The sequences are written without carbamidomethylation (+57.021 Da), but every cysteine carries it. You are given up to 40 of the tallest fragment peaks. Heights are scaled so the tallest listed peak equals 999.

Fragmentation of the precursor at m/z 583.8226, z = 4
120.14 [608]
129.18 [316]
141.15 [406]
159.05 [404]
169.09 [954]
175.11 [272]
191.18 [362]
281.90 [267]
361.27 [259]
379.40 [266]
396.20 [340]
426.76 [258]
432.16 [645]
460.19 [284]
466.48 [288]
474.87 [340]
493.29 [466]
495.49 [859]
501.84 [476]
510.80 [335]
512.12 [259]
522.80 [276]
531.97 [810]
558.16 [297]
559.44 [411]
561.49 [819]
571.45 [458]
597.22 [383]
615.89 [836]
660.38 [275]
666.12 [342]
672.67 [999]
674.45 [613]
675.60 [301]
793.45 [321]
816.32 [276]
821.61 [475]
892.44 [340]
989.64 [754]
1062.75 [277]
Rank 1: SVKHDVSVPIPAIPAFLEAADR
Probability correct: 0.99
Modified residues: none | Calculated monoisotopic mass: 2331.2587 Da | Bonds covered: 11 of 21 | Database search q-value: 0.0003 | Protein match: FAD-binding oxidoreductase (KEC54_00880, A0AAX3WFI2) | Location: 345-366 | Organism: Methylorubrum extorquens | Observed mass: 2331.261 Da
Annotated peaks:
120.14 immonium F
159.05 a2
175.11 y1
361.27 y3
426.76 b8^2
432.16 y4
466.48 b9-18^2
495.49 y9^2
531.97 b10^2
561.49 y5
615.89 b12^2
672.67 b13^2
674.45 y6
675.60 y6+i
821.61 y7
892.44 y8
989.64 y9
1062.75 b10

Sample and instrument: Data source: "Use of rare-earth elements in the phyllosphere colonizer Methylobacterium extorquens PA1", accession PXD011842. Sampled organism(s): Methylorubrum extorquens PA1. Sample conditions: strain: PA1; material: bacterial cells. The peptides result from digestion with trypsin. Which instrument and fragmentation? Orbitrap Fusion and HCD. The fragment scans are low resolution (about ±0.5 m/z).